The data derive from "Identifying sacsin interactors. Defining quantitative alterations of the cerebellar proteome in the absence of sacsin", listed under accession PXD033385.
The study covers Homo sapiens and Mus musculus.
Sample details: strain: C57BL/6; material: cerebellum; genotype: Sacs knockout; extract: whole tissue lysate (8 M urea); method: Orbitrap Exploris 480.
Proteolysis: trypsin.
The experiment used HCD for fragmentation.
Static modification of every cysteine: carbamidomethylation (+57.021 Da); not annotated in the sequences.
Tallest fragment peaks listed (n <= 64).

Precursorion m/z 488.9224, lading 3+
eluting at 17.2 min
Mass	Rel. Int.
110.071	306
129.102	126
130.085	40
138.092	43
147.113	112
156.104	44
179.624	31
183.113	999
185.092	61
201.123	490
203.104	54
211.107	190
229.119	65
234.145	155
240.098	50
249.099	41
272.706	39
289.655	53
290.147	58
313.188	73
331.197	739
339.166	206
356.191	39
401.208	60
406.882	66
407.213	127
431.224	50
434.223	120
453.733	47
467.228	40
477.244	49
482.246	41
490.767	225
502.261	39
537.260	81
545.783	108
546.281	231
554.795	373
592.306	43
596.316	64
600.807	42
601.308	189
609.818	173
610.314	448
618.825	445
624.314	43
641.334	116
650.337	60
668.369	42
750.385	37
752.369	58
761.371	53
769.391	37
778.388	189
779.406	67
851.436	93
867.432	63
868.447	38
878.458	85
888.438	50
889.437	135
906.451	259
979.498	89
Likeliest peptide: EVQQIRDQHPSK
Assignment confidence: 99%
PTMs: none
Monoisotopic mass: 1463.7481 Da
Precursor mass error: -1.9 ppm
Bonds covered: 9 of 11
Source protein: Microtubule-associated protein 1 light chain 3 alpha (MAP1LC3A, Q9H492)
Protein positions: 19-30
Species: Homo sapiens
Observed mass: 1463.745 Da
Order not fixed by the main ion series: R6-D7, Q8-H9
Assignments: H immonium at 110.071 | y1-H2O at 129.102 | y1-NH3 at 130.085 | y1 at 147.113 | int(PS) at 185.092 | a2 at 201.123 | b2-H2O at 211.107 | b2 at 229.119 | y2 at 234.145 | y5-H2O²⁺ at 289.655 | y5-NH3²⁺ at 290.147 | y3-H2O at 313.188 | y3 at 331.197 | b3-H2O at 339.166 | int(VQQ) at 356.191 | y7²⁺ at 434.223 | b4-H2O at 467.228 | y8-NH3²⁺ at 482.246 | y8²⁺ at 490.767 | y9-H2O²⁺ at 545.783 | y9-NH3²⁺ at 546.281 | y9²⁺ at 554.795 | y5 at 596.316 | y10-H2O²⁺ at 609.818 | y10-NH3²⁺ at 610.314 | y10²⁺ at 618.825 | y11²⁺ at 668.369 | b7-H2O at 851.436 | y7 at 867.432 | b8-H2O at 979.498